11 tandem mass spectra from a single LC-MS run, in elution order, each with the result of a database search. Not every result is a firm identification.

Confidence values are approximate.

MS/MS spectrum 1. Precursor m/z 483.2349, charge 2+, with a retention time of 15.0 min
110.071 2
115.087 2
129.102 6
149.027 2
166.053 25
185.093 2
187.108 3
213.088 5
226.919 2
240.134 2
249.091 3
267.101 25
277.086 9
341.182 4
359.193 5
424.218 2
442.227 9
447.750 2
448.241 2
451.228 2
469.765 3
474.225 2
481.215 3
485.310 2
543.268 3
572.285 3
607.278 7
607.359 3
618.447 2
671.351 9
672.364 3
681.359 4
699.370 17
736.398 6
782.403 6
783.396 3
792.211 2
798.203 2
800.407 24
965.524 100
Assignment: KETPSGVTM[+15.9949]
Conf.: high
Elemental formula: C39H68N10O16S
Mass error: +1.8 ppm
Fragment annotation:
166.053 y1
185.093 internal-PS
240.134 b2-H2O
249.091 y2-H2O
267.101 y2
341.182 b3-H2O
359.193 b3
442.227 internal-PSGVT
474.225 prec-H2O++
543.268 b5
607.278 y6
681.359 b7-H2O
699.370 b7
782.403 b8-H2O
783.396 b8-NH3
800.407 b8

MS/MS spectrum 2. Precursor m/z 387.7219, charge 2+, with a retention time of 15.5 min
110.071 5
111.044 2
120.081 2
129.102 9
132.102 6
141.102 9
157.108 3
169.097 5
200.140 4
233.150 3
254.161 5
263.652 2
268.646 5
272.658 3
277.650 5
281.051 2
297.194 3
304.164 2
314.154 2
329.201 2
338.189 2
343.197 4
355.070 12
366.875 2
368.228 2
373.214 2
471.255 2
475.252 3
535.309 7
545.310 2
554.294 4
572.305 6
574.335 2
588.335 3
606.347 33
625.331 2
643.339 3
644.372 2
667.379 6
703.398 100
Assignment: APAKSSTL
Conf.: high
Elemental formula: C33H59N9O12
Mass error: +1.2 ppm
Fragment annotation:
132.102 y1
141.102 a2
169.097 b2
200.140 internal-AK
233.150 y2
297.194 internal-PAK
343.197 y7-H2O++
368.228 b4
471.255 internal-PAKSS
535.309 y5
572.305 internal-PAKSST
588.335 y6-H2O
606.347 y6
625.331 b7-H2O
643.339 b7
703.398 y7

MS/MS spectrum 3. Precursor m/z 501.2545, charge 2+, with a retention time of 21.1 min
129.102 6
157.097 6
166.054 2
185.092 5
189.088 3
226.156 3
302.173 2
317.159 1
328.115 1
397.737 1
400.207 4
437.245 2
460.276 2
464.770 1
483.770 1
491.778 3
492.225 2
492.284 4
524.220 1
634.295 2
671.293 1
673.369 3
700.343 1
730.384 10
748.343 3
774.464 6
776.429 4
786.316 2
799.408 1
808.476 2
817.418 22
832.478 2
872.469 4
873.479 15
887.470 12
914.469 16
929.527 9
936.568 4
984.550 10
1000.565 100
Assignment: SPSGSQRPSV
Conf.: high
Elemental formula: C40H68N14O16
Mass error: +0.7 ppm
Fragment annotation:
157.097 a2
185.092 b2
302.173 y3
400.207 y8-H2O++
673.369 y6
700.343 b7
730.384 y7
799.408 y8-H2O
817.418 y8
914.469 y9

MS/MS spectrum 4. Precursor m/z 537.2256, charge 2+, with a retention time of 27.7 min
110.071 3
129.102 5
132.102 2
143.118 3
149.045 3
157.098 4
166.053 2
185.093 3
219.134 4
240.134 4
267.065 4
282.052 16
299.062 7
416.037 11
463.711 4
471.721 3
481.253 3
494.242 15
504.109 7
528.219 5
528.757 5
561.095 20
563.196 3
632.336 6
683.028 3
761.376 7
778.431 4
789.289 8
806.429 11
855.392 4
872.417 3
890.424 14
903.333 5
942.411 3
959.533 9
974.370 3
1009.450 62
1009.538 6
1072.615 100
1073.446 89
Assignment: VANPEHM[+15.9949]EM
Conf.: low
Not ruled out: VANPEHMEM[+15.9949] [very low]
These differ only in where the modification sits.
Fragment annotation (best match):
110.071 H immonium
143.118 a2
528.219 prec-H2O++
563.196 y4
789.289 y6
903.333 y7
974.370 y8
1073.446 prec

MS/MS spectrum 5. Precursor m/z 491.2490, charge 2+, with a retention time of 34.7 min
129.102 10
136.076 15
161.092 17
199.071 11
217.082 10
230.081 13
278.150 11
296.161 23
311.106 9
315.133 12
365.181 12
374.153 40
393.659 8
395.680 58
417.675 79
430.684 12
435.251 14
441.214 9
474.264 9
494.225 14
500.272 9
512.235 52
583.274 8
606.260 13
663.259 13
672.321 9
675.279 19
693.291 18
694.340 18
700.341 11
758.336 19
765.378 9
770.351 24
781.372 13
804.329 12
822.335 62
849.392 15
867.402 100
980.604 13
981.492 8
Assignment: LSSPETGKY
Conf.: fairly high
Elemental formula: C43H68N10O16
Mass error: +2.0 ppm
Fragment annotation:
136.076 Y immonium
672.321 b7
694.340 y6
781.372 y7
981.492 prec

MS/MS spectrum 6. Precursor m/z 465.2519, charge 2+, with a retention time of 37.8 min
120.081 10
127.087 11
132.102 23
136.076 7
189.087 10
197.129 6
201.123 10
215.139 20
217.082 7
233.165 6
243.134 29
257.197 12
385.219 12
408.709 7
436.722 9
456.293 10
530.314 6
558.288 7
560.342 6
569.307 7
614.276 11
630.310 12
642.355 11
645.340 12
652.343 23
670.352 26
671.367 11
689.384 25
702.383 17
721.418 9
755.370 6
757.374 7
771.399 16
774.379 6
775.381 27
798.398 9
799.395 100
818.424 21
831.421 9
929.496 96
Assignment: [-17.0265]-QPAGHRPAL
Conf.: medium
Not ruled out: LSSPVADQI [very low]
Different peptides fit this precursor.
Fragment annotation (best match):
132.102 y1
456.293 y4
630.310 b6
721.418 y7
798.398 b8
929.496 prec

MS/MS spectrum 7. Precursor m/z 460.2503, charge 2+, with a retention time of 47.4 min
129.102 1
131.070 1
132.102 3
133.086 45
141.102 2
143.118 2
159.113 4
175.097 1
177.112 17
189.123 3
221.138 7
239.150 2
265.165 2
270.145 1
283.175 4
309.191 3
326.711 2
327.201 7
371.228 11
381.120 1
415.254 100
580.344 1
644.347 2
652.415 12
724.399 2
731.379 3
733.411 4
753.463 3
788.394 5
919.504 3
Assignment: KPM[+15.9949]SLASGL
Conf.: fairly high
Elemental formula: C39H70N10O13S
Mass error: +1.7 ppm
Fragment annotation:
132.102 y1
189.123 y2
309.191 b3-CH4SO
580.344 b6-CH4SO
644.347 b6
724.399 b8-CH4SO
731.379 b7
788.394 b8

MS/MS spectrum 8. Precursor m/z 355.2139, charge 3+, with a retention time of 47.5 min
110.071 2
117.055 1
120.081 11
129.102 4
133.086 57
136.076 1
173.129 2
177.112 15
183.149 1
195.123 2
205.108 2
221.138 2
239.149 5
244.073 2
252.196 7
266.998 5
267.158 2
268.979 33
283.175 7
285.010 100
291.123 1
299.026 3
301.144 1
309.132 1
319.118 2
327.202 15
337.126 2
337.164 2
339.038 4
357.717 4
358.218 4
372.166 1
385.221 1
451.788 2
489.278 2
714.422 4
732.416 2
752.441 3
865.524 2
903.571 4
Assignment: TPIVERHVL
Conf.: fairly high
Elemental formula: C48H82N14O13
Mass error: +1.2 ppm
Fragment annotation:
110.071 H immonium
752.441 y6
865.524 y7

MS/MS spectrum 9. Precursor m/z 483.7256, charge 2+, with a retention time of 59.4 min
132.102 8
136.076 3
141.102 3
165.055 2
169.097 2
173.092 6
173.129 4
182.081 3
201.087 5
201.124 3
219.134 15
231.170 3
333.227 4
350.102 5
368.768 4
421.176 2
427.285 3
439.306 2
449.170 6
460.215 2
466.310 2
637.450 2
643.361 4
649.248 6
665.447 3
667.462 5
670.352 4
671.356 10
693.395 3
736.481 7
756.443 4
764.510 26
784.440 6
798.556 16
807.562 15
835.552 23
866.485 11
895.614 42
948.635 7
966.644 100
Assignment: AEVSM[+15.9949]DVSL
Conf.: fairly high
Elemental formula: C39H67N9O17S
Mass error: -0.9 ppm
Fragment annotation:
132.102 y1
173.092 a2
201.087 b2
201.124 y2-H2O
219.134 y2
649.248 b6
Probable co-eluting peptide: APGKRILVL, charge 2, m/z 483.83; its peaks: b2 169.097, y2 231.170, b7 736.481, y7 798.556, b8 835.552, y8 895.614

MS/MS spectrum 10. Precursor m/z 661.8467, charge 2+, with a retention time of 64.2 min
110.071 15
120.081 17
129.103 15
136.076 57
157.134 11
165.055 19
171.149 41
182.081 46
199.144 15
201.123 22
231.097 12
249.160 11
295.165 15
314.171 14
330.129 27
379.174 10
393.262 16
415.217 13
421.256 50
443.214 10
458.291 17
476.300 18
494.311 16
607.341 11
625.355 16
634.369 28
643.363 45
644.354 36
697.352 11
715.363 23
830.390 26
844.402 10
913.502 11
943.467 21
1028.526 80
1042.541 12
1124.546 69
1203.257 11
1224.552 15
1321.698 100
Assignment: VVDESGKVVDIY
Conf.: high
Elemental formula: C59H95N13O21
Mass error: +1.7 ppm
Fragment annotation:
136.076 Y immonium
171.149 a2
182.081 y1
199.144 b2
295.165 y2
314.171 b3
415.217 a4
443.214 b4
697.352 b7-H2O
715.363 b7
913.502 b9
1028.526 b10
1124.546 y10

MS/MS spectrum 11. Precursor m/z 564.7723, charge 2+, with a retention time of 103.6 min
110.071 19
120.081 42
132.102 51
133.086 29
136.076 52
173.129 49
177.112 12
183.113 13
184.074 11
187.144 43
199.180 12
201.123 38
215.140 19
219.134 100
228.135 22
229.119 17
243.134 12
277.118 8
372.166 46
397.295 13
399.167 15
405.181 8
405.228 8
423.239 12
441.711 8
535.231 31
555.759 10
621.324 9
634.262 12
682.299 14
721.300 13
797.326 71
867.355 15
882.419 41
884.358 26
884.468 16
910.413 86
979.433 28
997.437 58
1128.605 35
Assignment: YAHYFDLSL
Conf.: high
Elemental formula: C55H73N11O15
Mass error: +1.1 ppm
Fragment annotation:
110.071 H immonium
120.081 F immonium
132.102 y1
136.076 Y immonium
201.123 y2-H2O
219.134 y2
229.119 internal-DL
372.166 b3
399.167 b6++
535.231 b4
682.299 b5
797.326 b6
882.419 a7
910.413 b7
979.433 b8-H2O
997.437 b8

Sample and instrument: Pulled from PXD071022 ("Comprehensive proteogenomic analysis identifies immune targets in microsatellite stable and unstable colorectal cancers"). The specimen is from Homo sapiens. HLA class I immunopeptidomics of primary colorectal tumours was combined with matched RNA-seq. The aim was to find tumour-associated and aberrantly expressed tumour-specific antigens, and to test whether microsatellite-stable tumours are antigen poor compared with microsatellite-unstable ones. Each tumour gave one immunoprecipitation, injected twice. Frozen tumour tissue was homogenised and lysed in CHAPS. MHC I complexes were immunoprecipitated with W6/32, eluted with acid and peptides desalted on C18 stage tips. Runs used a nanoLC Aurora 25 cm C18 column with a 106 min gradient on an Orbitrap Ascend in DDA mode. The sample: material: primary tumor tissue (colon); clinical group: colorectal adenocarcinoma; extract: HLA class I peptides (W6/32 immunoprecipitation). No protease was added before measurement. Measured on Orbitrap Ascend.